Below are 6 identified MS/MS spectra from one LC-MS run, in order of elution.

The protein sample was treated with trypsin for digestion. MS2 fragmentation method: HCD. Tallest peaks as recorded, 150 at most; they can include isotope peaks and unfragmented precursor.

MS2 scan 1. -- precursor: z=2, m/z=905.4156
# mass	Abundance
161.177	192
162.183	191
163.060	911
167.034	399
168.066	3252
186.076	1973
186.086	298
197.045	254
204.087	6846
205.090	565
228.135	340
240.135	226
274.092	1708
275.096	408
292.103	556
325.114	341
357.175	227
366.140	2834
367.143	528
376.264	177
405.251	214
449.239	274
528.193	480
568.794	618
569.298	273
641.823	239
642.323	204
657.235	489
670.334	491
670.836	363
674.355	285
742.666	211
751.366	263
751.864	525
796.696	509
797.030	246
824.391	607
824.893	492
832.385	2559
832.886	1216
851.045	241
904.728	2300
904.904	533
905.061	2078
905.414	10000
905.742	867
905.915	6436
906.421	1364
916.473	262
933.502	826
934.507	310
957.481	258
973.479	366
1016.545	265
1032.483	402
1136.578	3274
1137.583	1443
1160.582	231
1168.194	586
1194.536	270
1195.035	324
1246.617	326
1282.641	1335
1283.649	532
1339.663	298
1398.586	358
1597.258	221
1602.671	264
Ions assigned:
| m/z | ion |
|---|---|
| 449.239 | y4 |
| 228.135 | b2 +NL |
| 357.175 | b3 +E |
| 168.066 | HexNAc-2H2O |
| 186.076 | HexNAc-H2O |
| 204.087 | HexNAc |
| 366.140 | HexHexNAc |
| 528.193 | Hex2HexNAc |
| 568.794 | Y1++ |
| 641.823 | Y1+Fuc++ |
| 670.334 | Y2++ |
| 751.366 | Y3++ |
| 832.385 | Y4++ |
| 933.502 | Y0 |
| 1136.578 | Y1 |
| 1282.641 | Y1+Fuc |
| 1339.663 | Y2 |
| 905.414 | precursor++ |
| 205.090 | HexNAc M+1 |
| 367.143 | HexHexNAc M+1 |
| 569.298 | Y1++ M+1 |
| 642.323 | Y1+Fuc++ M+1 |
| 670.836 | Y2++ M+1 |
| 832.886 | Y4++ M+1 |
| 905.915 | precursor++ M+1 |
| 906.421 | precursor++ M+2 |
| 934.507 | Y0 M+1 |
| 1137.583 | Y1 M+1 |
| 1283.649 | Y1+Fuc M+1 |
Leading candidate: NLEKNSTK plus an N-glycan near 876 Da; its composition is open
Assignment confidence: 90%
Also possible: none
Measured neutral mass: 1808.817 Da

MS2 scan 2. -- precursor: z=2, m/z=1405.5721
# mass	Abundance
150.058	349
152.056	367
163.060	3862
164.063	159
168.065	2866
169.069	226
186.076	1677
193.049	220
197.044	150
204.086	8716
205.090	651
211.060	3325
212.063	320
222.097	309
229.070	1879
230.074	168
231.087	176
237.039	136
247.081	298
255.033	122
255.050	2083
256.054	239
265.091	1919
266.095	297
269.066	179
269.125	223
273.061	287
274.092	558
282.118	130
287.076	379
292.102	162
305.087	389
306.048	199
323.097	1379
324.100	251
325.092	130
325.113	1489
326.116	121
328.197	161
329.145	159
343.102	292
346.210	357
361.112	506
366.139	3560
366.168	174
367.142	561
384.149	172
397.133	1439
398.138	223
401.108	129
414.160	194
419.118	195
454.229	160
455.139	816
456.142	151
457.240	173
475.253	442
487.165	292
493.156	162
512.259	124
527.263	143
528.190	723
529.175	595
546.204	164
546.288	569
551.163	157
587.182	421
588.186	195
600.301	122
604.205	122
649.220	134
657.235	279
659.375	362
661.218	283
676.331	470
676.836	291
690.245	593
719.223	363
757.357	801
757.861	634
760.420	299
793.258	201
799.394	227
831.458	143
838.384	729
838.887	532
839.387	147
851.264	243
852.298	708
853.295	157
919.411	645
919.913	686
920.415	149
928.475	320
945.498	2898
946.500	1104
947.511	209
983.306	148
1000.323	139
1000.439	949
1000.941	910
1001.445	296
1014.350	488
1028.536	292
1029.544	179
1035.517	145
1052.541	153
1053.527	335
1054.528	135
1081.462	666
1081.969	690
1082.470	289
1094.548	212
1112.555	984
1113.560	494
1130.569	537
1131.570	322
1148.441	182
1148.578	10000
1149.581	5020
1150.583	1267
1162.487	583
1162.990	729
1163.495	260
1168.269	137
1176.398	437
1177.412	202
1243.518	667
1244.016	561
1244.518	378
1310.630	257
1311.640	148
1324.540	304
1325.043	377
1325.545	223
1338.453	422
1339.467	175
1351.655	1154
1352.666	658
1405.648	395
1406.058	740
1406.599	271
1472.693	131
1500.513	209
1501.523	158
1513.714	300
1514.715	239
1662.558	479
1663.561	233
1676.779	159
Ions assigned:
| m/z | ion |
|---|---|
| 346.210 | y3 +QAK |
| 475.253 | y4 +E |
| 546.288 | y5 +A |
| 659.375 | y6 +L |
| 760.420 | y7 +T |
| 831.458 | y8 +A |
| 600.301 | b6 |
| 799.394 | b8 +QA |
| 328.197 | y3-H2O |
| 457.240 | y4-H2O |
| 269.125 | b3-H2O |
| 454.229 | b5-NH3 |
| 168.065 | HexNAc-2H2O |
| 186.076 | HexNAc-H2O |
| 204.086 | HexNAc |
| 366.139 | HexHexNAc |
| 528.190 | Hex2HexNAc |
| 676.331 | Y2++ |
| 757.357 | Y3++ |
| 838.384 | Y4++ |
| 919.411 | Y5++ |
| 945.498 | Y0 |
| 1148.578 | Y1 |
| 1351.655 | Y2 |
| 1513.714 | Y3 |
| 329.145 | int AEQ |
| 169.069 | HexNAc-2H2O M+1 |
| 205.090 | HexNAc M+1 |
| 367.142 | HexHexNAc M+1 |
| 676.836 | Y2++ M+1 |
| 757.861 | Y3++ M+1 |
| 838.887 | Y4++ M+1 |
| 839.387 | Y4++ M+2 |
| 919.913 | Y5++ M+1 |
| 920.415 | Y5++ M+2 |
| 946.500 | Y0 M+1 |
| 947.511 | Y0 M+2 |
| 1149.581 | Y1 M+1 |
| 1150.583 | Y1 M+2 |
| 1352.666 | Y2 M+1 |
| 1514.715 | Y3 M+1 |
Leading candidate: NATLAEQAK with an N-glycan of about 1865 Da, composition not settled
Assignment confidence: 90%
Also possible: none
Measured neutral mass: 2809.130 Da

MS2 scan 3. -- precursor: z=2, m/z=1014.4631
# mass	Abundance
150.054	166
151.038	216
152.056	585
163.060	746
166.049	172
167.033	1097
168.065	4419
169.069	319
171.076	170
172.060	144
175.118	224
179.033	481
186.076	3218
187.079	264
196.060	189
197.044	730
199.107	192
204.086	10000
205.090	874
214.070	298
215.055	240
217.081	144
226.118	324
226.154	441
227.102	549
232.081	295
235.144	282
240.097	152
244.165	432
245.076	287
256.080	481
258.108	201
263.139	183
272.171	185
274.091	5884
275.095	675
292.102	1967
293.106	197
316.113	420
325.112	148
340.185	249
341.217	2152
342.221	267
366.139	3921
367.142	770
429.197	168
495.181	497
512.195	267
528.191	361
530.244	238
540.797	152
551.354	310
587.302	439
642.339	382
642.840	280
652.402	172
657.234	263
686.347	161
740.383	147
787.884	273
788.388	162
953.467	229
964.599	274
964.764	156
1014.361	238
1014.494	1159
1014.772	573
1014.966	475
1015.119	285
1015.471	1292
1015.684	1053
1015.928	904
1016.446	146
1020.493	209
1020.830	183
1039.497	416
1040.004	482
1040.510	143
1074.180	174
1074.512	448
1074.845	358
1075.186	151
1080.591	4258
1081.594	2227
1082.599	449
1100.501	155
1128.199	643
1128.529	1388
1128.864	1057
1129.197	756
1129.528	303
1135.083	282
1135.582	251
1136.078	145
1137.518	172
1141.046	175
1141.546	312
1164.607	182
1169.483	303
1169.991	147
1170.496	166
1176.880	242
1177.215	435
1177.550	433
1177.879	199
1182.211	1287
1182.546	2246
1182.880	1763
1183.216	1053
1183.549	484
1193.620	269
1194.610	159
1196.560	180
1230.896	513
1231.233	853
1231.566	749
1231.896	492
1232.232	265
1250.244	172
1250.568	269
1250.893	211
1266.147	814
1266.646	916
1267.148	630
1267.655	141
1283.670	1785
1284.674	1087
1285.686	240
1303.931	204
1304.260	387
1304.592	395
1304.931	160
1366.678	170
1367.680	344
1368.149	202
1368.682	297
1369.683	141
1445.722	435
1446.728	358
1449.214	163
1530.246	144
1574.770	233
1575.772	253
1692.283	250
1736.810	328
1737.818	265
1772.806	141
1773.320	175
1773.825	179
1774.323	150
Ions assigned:
| m/z | ion |
|---|---|
| 244.165 | y2 +PK |
| 341.217 | y3 +P |
| 551.354 | y5 +PL |
| 652.402 | y6 +T |
| 245.076 | b2 +DE |
| 316.113 | b3 +A |
| 429.197 | b4 +I |
| 530.244 | b5 +T |
| 740.383 | b7 +PL |
| 226.154 | y2-H2O |
| 217.081 | a2 |
| 168.065 | HexNAc-2H2O |
| 186.076 | HexNAc-H2O |
| 204.086 | HexNAc |
| 274.091 | NeuAc-H2O |
| 292.102 | NeuAc |
| 366.139 | HexHexNAc |
| 540.797 | Y0++ |
| 642.339 | Y1++ |
| 657.234 | HexHexNAcNeuAc |
| 1080.591 | Y0 |
| 1283.670 | Y1 |
| 199.107 | int TP |
| 169.069 | HexNAc-2H2O M+1 |
| 187.079 | HexNAc-H2O M+1 |
| 205.090 | HexNAc M+1 |
| 275.095 | NeuAc-H2O M+1 |
| 293.106 | NeuAc M+1 |
| 342.221 | y3 M+1 |
| 367.142 | HexHexNAc M+1 |
| 642.840 | Y1++ M+1 |
| 1081.594 | Y0 M+1 |
| 1082.599 | Y0 M+2 |
| 1284.674 | Y1 M+1 |
| 1285.686 | Y1 M+2 |
Leading candidate: DEAIT[Glycan:O-HexNAc1Hex1NeuAc2]PLPPK
Assignment confidence: 90%
Also possible: none
Matched intensity: 51%
Bond coverage: 6 of 9
Measured neutral mass: 2026.912 Da
Order not shown by the fragments: D1-E2, P6-L7, P9-K10

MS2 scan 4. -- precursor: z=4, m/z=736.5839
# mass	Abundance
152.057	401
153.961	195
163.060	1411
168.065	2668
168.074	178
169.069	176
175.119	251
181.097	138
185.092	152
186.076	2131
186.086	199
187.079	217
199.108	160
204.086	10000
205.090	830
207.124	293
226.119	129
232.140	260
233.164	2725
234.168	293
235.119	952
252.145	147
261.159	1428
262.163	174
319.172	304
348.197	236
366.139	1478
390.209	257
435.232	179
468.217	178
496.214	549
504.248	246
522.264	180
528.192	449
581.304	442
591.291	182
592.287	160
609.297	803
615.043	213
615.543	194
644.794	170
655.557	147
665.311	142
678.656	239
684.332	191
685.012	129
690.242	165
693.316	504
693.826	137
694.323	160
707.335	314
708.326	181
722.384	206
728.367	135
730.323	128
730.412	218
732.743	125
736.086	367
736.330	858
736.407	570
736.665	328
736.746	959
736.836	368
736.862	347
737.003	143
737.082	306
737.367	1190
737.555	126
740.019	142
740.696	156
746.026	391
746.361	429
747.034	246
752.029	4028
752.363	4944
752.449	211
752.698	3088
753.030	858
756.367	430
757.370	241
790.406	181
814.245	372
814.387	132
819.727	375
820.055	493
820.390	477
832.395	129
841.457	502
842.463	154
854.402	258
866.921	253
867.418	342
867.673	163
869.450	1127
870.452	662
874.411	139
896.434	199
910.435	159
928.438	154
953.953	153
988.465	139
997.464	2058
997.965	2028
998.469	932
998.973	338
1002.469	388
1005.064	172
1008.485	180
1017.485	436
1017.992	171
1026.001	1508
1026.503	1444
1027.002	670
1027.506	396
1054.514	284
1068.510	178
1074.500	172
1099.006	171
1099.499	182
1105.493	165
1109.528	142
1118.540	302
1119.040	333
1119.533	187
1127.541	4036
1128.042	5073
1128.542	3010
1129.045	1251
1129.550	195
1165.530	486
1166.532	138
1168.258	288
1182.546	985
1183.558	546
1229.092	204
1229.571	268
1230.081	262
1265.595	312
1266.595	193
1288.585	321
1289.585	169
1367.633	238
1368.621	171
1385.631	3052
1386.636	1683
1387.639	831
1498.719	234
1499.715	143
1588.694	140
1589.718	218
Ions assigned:
| m/z | ion |
|---|---|
| 175.119 | y1 +R |
| 232.140 | y2 +G |
| 319.172 | y3 +S |
| 390.209 | y4 +A |
| 504.248 | y5 +N |
| 814.387 | y7 +YF |
| 1182.546 | y11 |
| 261.159 | b2 +FL |
| 348.197 | b3 +S |
| 756.367 | b7 |
| 869.450 | b8 +L |
| 866.921 | b16++ |
| 910.435 | b17++ +S |
| 1165.530 | y11-NH3 |
| 233.164 | a2 |
| 728.367 | a7 |
| 841.457 | a8 |
| 168.065 | HexNAc-2H2O |
| 186.076 | HexNAc-H2O |
| 204.086 | HexNAc |
| 366.139 | HexHexNAc |
| 528.192 | Hex2HexNAc |
| 615.043 | Y2++++ |
| 655.557 | Y3++++ |
| 684.332 | Y0+++ |
| 752.029 | Y1+++ |
| 819.727 | Y2+++ |
| 1026.001 | Y0++ |
| 1127.541 | Y1++ |
| 1229.092 | Y2++ |
| 185.092 | int SP |
| 186.086 | int NA |
| 207.124 | int PH-CO |
| 235.119 | int PH |
| 435.232 | int SPHL |
| 169.069 | HexNAc-2H2O M+1 |
| 187.079 | HexNAc-H2O M+1 |
| 205.090 | HexNAc M+1 |
| 234.168 | a2 M+1 |
| 262.163 | b2 M+1 |
| 752.363 | Y1+++ M+1 |
| 752.698 | Y1+++ M+2 |
| 753.030 | Y1+++ M+3 |
| 757.370 | b7 M+1 |
| 820.055 | Y2+++ M+1 |
| 820.390 | Y2+++ M+2 |
| 842.463 | a8 M+1 |
| 867.418 | b16++ M+1 |
| 870.452 | b8 M+1 |
| 1026.503 | Y0++ M+1 |
| 1027.002 | Y0++ M+2 |
| 1027.506 | Y0++ M+3 |
| 1128.042 | Y1++ M+1 |
| 1128.542 | Y1++ M+2 |
| 1129.045 | Y1++ M+3 |
| 1166.532 | y11-NH3 M+1 |
| 1183.558 | y11 M+1 |
Leading candidate: FLSSSPHLPPSSYFN[Glycan:HexNAc2Hex3]ASGR
Assignment confidence: 90%
Also possible: none
Matched intensity: 65%
Bond coverage: 10 of 18
Measured neutral mass: 2942.306 Da
Order not shown by the fragments: F1-L2, S4-H7, P9-S12, Y13-F14

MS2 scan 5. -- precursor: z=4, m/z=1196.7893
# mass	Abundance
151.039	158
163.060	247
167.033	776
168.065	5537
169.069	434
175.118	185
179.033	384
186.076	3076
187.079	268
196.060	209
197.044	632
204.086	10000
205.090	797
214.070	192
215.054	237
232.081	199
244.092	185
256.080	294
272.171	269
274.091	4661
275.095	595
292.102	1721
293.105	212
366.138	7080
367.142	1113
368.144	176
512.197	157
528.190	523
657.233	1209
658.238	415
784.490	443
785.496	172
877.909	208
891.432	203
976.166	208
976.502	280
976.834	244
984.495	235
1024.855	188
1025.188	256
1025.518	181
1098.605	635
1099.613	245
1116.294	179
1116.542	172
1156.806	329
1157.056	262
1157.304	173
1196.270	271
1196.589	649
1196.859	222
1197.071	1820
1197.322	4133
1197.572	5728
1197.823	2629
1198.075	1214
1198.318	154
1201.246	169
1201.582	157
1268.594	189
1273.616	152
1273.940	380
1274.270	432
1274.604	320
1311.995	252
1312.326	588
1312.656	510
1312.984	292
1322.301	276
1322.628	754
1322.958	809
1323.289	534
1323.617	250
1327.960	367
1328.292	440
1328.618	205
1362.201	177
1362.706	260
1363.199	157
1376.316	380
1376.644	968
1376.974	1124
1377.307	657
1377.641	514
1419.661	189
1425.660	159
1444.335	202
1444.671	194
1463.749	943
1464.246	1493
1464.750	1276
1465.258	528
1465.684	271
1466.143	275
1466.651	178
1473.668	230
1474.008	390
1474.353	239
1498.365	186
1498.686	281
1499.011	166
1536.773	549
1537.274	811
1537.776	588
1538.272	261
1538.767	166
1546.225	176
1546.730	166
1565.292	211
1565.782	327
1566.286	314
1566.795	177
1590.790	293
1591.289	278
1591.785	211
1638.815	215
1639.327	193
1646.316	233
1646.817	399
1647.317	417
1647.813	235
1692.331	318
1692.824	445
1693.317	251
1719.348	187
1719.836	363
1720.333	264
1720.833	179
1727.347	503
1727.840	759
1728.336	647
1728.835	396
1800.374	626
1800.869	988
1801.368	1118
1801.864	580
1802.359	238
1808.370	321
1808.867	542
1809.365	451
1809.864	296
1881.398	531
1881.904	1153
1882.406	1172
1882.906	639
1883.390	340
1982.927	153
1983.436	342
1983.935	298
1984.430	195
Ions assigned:
| m/z | ion |
|---|---|
| 784.490 | y7 |
| 244.092 | b3 +ADG |
| 1465.684 | b15-NH3 |
| 168.065 | HexNAc-2H2O |
| 186.076 | HexNAc-H2O |
| 204.086 | HexNAc |
| 274.091 | NeuAc-H2O |
| 292.102 | NeuAc |
| 366.138 | HexHexNAc |
| 512.197 | HexHexNAcFuc |
| 528.190 | Hex2HexNAc |
| 657.233 | HexHexNAcNeuAc |
| 976.166 | Y1+++ |
| 1024.855 | Y1+Fuc+++ |
| 1362.201 | Y0++ |
| 1463.749 | Y1++ |
| 1536.773 | Y1+Fuc++ |
| 1565.292 | Y2++ |
| 1646.316 | Y3++ |
| 1727.347 | Y4++ |
| 1808.370 | Y5++ |
| 169.069 | HexNAc-2H2O M+1 |
| 187.079 | HexNAc-H2O M+1 |
| 205.090 | HexNAc M+1 |
| 275.095 | NeuAc-H2O M+1 |
| 293.105 | NeuAc M+1 |
| 367.142 | HexHexNAc M+1 |
| 368.144 | HexHexNAc M+2 |
| 658.238 | HexHexNAcNeuAc M+1 |
| 785.496 | y7 M+1 |
| 976.502 | Y1+++ M+1 |
| 976.834 | Y1+++ M+2 |
| 1025.188 | Y1+Fuc+++ M+1 |
| 1025.518 | Y1+Fuc+++ M+2 |
| 1362.706 | Y0++ M+1 |
| 1363.199 | Y0++ M+2 |
| 1464.246 | Y1++ M+1 |
| 1464.750 | Y1++ M+2 |
| 1465.258 | Y1++ M+3 |
| 1537.274 | Y1+Fuc++ M+1 |
| 1537.776 | Y1+Fuc++ M+2 |
| 1538.272 | Y1+Fuc++ M+3 |
| 1565.782 | Y2++ M+1 |
| 1566.286 | Y2++ M+2 |
| 1566.795 | Y2++ M+3 |
| 1646.817 | Y3++ M+1 |
| 1647.317 | Y3++ M+2 |
| 1647.813 | Y3++ M+3 |
| 1727.840 | Y4++ M+1 |
| 1728.336 | Y4++ M+2 |
| 1728.835 | Y4++ M+3 |
| 1808.867 | Y5++ M+1 |
| 1809.365 | Y5++ M+2 |
| 1809.864 | Y5++ M+3 |
Leading candidate: ADGTVNQIEGEATPVN[Glycan:HexNAc4Hex5Fuc1NeuAc1]LTEPAKLEVK as its M+1 isotope
Assignment confidence: 90%
Also possible: none
Matched intensity: 52%
Bond coverage: 2 of 25
Measured neutral mass: 4783.128 Da (M+1 peak)
Order not shown by the fragments: A1-G3, T4-E19, P20-K26

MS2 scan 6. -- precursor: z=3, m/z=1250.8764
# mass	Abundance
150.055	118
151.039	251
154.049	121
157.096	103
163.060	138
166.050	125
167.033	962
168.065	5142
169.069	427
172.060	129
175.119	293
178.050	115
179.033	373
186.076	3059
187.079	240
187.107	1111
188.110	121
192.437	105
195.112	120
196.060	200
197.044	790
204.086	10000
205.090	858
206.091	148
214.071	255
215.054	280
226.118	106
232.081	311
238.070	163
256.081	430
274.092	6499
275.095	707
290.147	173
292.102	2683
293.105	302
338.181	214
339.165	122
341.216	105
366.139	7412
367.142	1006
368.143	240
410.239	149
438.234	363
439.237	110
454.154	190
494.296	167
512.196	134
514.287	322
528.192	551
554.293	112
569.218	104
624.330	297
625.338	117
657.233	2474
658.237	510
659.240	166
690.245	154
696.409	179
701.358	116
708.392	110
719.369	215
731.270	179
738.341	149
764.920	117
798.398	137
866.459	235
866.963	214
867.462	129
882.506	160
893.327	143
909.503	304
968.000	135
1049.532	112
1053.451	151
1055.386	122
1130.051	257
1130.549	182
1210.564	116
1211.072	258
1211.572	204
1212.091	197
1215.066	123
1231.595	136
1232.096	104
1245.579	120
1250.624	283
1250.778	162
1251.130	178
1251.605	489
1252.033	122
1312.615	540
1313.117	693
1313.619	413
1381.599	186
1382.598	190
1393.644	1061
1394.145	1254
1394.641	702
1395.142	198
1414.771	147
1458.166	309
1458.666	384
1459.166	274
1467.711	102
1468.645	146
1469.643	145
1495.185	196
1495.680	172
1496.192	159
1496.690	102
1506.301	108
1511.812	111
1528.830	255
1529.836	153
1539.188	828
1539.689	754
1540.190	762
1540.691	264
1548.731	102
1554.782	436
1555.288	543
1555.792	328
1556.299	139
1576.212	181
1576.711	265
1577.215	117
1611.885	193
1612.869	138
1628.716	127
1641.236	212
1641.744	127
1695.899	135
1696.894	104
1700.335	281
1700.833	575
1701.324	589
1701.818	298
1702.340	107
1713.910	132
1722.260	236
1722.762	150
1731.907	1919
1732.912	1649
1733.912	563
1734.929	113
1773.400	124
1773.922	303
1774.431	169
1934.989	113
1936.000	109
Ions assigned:
| m/z | ion |
|---|---|
| 175.119 | y1 +R |
| 290.147 | y2 +D |
| 708.392 | y13++ |
| 866.459 | b9-H2O |
| 168.065 | HexNAc-2H2O |
| 186.076 | HexNAc-H2O |
| 204.086 | HexNAc |
| 274.092 | NeuAc-H2O |
| 292.102 | NeuAc |
| 366.139 | HexHexNAc |
| 512.196 | HexHexNAcFuc |
| 528.192 | Hex2HexNAc |
| 657.233 | HexHexNAcNeuAc |
| 764.920 | Y0++ |
| 968.000 | Y2++ |
| 1130.051 | Y4++ |
| 1211.072 | Y5++ |
| 1528.830 | Y0 |
| 1731.907 | Y1 |
| 1934.989 | Y2 |
| 169.069 | HexNAc-2H2O M+1 |
| 187.079 | HexNAc-H2O M+1 |
| 205.090 | HexNAc M+1 |
| 206.091 | HexNAc M+2 |
| 275.095 | NeuAc-H2O M+1 |
| 293.105 | NeuAc M+1 |
| 367.142 | HexHexNAc M+1 |
| 368.143 | HexHexNAc M+2 |
| 658.237 | HexHexNAcNeuAc M+1 |
| 659.240 | HexHexNAcNeuAc M+2 |
| 867.462 | b9-H2O M+1 |
| 1130.549 | Y4++ M+1 |
| 1211.572 | Y5++ M+1 |
| 1529.836 | Y0 M+1 |
| 1732.912 | Y1 M+1 |
| 1733.912 | Y1 M+2 |
| 1734.929 | Y1 M+3 |
| 1936.000 | Y2 M+1 |
Leading candidate: LGALN[Glycan:HexNAc4Hex6Fuc1NeuAc1]SSLQLLEDR
Assignment confidence: 90%
Also possible: none
Matched intensity: 63%
Bond coverage: 3 of 13
Measured neutral mass: 3749.607 Da
Order not shown by the fragments: G2-E12